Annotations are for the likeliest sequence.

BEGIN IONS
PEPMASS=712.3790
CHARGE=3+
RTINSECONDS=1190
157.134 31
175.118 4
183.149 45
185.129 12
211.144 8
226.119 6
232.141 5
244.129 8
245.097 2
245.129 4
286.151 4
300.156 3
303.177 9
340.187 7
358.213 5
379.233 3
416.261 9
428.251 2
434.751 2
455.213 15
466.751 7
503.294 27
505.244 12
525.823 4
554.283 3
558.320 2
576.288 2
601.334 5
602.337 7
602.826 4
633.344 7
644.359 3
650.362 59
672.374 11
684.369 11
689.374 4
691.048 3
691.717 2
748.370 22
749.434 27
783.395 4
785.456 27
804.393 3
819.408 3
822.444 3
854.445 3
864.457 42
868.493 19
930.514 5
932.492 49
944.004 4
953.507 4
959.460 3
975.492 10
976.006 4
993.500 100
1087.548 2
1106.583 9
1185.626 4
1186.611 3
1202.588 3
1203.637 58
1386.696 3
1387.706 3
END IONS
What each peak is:
mz,ion
157.134,a2
175.118,y1
183.149,PI-CO internal
185.129,b2
211.144,PI internal
232.141,y2
244.129,DK internal
245.097,M(+15.99)P internal
245.129,PF internal
286.151,y3-NH3
300.156,b3
303.177,y3
340.187,PIE internal
358.213,PFI internal
416.261,y4
428.251,b4
455.213,PIED internal
466.751,b8++
503.294,y5
505.244,PFIM(+15.99) internal
554.283,PIEDV internal
650.362,y6
672.374,b6
691.048,precursor-CH4SO+++
749.434,y7
785.456,b7
822.444,y15-CH4SO++
854.445,y15++
864.457,y8
868.493,b8-CH4SO
932.492,b8
944.004,y17-CH4SO++
975.492,y9-H2O
976.006,y17++
993.500,y9
1106.583,y10
1185.626,y11-H2O
1186.611,y11-NH3
1203.637,y11
1386.696,b12
1387.706,b12 isotope
Rank 1: AIDKPFIM(+15.99)PIEDVFSIAGR
Confidence in the match: 99%
PTMs: oxidation on M8; Theoretical neutral mass: 2134.1133 Da; Intensity explained: 86%; Cleavages seen: 16 of 18; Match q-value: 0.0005; Order not fixed by the main ion series: A1-I2, P5-F6

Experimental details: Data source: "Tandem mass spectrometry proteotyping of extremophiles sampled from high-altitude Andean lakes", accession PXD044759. Experimental condition: organism: unclassified Chromatiaceae bacterium; strain: isolate SS13; material: cells. Proteins were digested with trypsin. Measurements were performed with Q Exactive HF as the instrument.